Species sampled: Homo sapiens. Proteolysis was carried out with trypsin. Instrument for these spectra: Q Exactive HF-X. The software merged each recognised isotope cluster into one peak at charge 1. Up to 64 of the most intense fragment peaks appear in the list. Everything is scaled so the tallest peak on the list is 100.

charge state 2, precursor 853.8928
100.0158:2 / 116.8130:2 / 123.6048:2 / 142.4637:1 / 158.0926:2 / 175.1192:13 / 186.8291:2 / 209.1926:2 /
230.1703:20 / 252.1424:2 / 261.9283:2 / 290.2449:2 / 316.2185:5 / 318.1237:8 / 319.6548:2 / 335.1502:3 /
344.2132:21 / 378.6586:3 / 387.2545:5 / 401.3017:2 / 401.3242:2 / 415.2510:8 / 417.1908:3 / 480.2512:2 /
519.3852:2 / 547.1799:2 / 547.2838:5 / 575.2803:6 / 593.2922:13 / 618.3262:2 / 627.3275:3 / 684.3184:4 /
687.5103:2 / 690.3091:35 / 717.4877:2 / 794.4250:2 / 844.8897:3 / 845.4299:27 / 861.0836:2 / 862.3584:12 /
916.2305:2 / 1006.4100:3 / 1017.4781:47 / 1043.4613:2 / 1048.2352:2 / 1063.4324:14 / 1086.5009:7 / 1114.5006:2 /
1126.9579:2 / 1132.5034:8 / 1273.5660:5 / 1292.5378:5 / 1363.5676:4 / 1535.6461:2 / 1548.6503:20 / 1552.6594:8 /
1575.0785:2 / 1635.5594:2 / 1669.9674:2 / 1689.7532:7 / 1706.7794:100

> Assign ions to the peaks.
y1-17	158.09
y1	175.12
tag ion	230.17
a1	316.22
y2-17	318.12
y2	335.15
b1	344.21
a2	387.25
b2	415.25
y3-17	417.19
a3	547.28
b3	575.28
y5-17	627.33
b4	690.31
prec-18^2	844.89
y8	845.43
b6	862.36
b8	1006.41
y10	1017.48
b9	1063.43
y11-18	1114.50
y11	1132.50
b11	1273.57
y12	1292.54
y13	1363.57
prec	1706.78

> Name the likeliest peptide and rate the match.
[TMT6plex]-NAC[Carbamidomethyl]N[Deamidated]GDSGGPLVC[Carbamidomethyl]R (99%)

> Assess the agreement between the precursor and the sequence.
We calculate m/z 853.8930, so the error is -0.3 ppm.

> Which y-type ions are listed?
y1, y2, y8, y10, y11, y12 and y13.

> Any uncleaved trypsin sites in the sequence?
Zero.

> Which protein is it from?
Kallikrein-7 (KLK7, P49862), residues 199 to 212.